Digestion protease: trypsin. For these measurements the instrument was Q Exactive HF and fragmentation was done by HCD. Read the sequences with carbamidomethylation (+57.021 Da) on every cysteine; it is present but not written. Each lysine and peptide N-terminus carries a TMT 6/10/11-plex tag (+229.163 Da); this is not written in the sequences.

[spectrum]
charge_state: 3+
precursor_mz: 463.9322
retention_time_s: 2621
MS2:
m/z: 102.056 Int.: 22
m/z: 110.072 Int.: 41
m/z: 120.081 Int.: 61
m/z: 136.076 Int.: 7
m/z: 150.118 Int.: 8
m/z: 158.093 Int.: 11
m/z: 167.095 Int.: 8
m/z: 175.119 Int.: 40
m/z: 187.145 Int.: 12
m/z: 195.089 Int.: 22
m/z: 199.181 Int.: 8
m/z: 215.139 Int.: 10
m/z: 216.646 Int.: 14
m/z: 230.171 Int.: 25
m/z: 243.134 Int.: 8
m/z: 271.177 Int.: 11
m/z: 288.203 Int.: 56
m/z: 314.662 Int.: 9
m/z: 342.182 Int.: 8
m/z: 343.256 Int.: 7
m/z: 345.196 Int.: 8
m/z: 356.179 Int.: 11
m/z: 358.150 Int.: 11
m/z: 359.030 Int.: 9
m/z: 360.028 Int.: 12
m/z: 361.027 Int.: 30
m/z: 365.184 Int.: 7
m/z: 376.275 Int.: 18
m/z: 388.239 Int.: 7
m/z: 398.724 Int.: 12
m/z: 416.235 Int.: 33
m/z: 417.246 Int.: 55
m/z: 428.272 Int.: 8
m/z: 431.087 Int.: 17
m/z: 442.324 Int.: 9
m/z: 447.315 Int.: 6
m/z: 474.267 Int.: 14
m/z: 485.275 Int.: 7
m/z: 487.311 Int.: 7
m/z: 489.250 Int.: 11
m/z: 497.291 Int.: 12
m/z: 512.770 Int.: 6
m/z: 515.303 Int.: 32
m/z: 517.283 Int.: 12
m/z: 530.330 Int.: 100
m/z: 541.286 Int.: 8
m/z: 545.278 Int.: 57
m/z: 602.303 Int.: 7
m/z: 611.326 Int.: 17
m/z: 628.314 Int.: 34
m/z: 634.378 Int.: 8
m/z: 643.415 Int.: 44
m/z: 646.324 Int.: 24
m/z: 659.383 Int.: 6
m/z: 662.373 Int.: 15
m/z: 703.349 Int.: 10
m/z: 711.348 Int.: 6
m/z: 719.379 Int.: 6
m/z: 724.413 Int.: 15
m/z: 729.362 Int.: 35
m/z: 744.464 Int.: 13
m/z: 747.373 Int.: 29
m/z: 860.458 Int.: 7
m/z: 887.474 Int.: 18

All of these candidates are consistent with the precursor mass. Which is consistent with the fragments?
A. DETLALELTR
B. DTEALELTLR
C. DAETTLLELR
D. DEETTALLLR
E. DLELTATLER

Answer: C

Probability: 99%
Peak identities: 530.330 (y4), 545.278 (b3), 288.203 (y2), 417.246 (y3), 643.415 (y5), 175.119 (y1), 729.362 (b5-H2O), 628.314 (b4-H2O), 416.235 (b2), 747.373 (b5), 230.171 (cleaved tag), 646.324 (b4), 102.056 (imm. E), 744.464 (y6), 187.145 (int TL-CO), 517.283 (a3), 158.093 (y1-NH3), 271.177 (y2-NH3), 215.139 (int TL), 243.134 (int LE), 345.196 (b1), 860.458 (b6), 388.239 (a2), 719.379 (a5)